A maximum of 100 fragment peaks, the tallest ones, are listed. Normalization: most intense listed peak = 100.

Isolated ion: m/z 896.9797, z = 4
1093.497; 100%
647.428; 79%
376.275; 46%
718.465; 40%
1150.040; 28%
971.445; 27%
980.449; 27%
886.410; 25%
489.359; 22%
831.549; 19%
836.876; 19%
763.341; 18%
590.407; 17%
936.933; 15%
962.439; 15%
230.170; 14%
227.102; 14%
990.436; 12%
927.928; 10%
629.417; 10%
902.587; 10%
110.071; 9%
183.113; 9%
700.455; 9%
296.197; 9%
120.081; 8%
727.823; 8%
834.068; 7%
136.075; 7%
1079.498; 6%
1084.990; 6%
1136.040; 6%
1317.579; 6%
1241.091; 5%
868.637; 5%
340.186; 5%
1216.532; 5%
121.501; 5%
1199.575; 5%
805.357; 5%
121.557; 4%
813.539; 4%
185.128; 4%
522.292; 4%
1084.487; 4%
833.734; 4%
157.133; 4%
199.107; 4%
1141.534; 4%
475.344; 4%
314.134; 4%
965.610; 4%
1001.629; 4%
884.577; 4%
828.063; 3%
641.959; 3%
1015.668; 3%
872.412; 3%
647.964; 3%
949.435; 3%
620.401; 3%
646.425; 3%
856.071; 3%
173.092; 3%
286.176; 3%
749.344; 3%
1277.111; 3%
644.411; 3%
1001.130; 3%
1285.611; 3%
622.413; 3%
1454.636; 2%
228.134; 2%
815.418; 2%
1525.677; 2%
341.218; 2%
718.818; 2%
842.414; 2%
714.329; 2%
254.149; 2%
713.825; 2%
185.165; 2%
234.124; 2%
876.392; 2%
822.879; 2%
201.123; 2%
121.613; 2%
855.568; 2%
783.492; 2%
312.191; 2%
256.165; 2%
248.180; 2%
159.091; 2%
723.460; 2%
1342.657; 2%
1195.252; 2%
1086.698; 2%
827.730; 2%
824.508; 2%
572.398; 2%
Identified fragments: 1093.497 is b20++, 647.428 is y4, 376.275 is y1, 718.465 is y5, 1150.040 is b21++, 971.445 is b18-H2O++, 980.449 is b18++, 886.410 is b16++, 489.359 is y2, 831.549 is y6, 836.876 is b15++, 763.341 is b14++, 590.407 is y3, 936.933 is b17++, 962.439 is a9, 230.170 is whole tag, 227.102 is PE internal, 990.436 is b9, 927.928 is b17-H2O++, 629.417 is y4-H2O, 902.587 is y7, 110.071 is H immonium, 183.113 is VT-H2O internal, 700.455 is y12++, 120.081 is F immonium, 727.823 is b13++, 834.068 is b23+++ isotope, 1084.990 is b20-NH3++, 1317.579 is b12, 1241.091 is b23-H2O++, 340.186 is PEI internal, 1216.532 is b11, 1199.575 is b22++, 805.357 is b7, 813.539 is y6-H2O, 185.128 is AL internal, 1084.487 is b20-H2O++, 833.734 is b23+++, 157.133 is AL-CO internal, 199.107 is PE-CO internal, 1141.534 is b21-NH3++, 314.134 is SPE internal, 884.577 is y7-H2O, 1015.668 is y8, 173.092 is TA internal, 286.176 is TAL internal, 1277.111 is b24-NH3++, 1285.611 is b24++, 1454.636 is b13, 1525.677 is b14, 718.818 is b13-H2O++, 234.124 is a2, 876.392 is b8, 201.123 is VT internal, 256.165 is ALA internal, 1086.698 is y9, 572.398 is y3-H2O
First choice: NFTGRNDANPETHAFVTSPEIVTALAIAGTLK[TMT6plex]
Confidence: 99%
Modifications: a TMT 6/10/11-plex tag on K32
Theoretical neutral mass: 3583.8838 Da
Precursor error: +1.7 ppm
Intensity explained: 84%
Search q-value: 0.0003
Organism: Mus musculus
Neutral mass: 3583.890 Da
Order taken from the database: N1-D7, P10-E11, P19-E20

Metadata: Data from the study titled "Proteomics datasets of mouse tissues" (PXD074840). Sample from Mus musculus. Tissue-resolved proteome and N-glycoproteome atlas of adult male and female C57BL/6N mice across many tissues. Each tissue was analysed as a TMT 11-plex set of five males and five females plus a pooled reference. Sample conditions: strain: C57BL/6N; sex: male and female mixed in TMT set. Digestion was done with trypsin. Acquisition: HCD on Orbitrap Exploris 240.